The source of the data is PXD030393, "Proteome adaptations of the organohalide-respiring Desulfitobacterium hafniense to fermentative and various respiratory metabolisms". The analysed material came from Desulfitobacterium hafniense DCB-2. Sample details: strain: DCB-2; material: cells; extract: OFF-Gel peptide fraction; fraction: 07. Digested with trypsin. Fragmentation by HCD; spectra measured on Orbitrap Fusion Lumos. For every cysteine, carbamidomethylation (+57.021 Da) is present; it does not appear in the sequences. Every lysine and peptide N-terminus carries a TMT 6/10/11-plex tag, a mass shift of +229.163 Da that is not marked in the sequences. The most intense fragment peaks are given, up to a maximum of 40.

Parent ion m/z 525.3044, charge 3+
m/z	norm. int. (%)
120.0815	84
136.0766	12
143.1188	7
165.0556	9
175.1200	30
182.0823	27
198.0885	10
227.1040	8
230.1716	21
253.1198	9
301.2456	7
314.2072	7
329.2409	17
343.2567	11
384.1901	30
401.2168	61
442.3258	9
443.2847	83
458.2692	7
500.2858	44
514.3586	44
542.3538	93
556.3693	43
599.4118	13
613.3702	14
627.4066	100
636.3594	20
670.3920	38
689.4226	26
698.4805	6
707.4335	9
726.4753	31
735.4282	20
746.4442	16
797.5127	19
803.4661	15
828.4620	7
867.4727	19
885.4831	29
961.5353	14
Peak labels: y1 +R 175.1200, y3 +PE 401.2168, y4 +V 500.2858, y5 +I 613.3702, y6 +G 670.3920, y8 +GT 828.4620, y9 +G 885.4831, b1 +V 329.2409, b2 +N 443.2847, b3 +V 542.3538, b4 +F 689.4226, b5 +G 746.4442, b6 +G 803.4661, b8 +TG 961.5353, y3-NH3 384.1901, y9-H2O 867.4727, a1 301.2456, a3 514.3586, int PE 227.1040, F immonium 120.0815, whole tag 230.1716
Rank 1: VNVFGGTGIVPER (0.99)
Mods: only the fixed ones
Monoisotopic mass: 1572.8827 Da
Bond coverage: 11 of 12
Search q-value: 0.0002
Order not fixed by the main ion series: P11-E12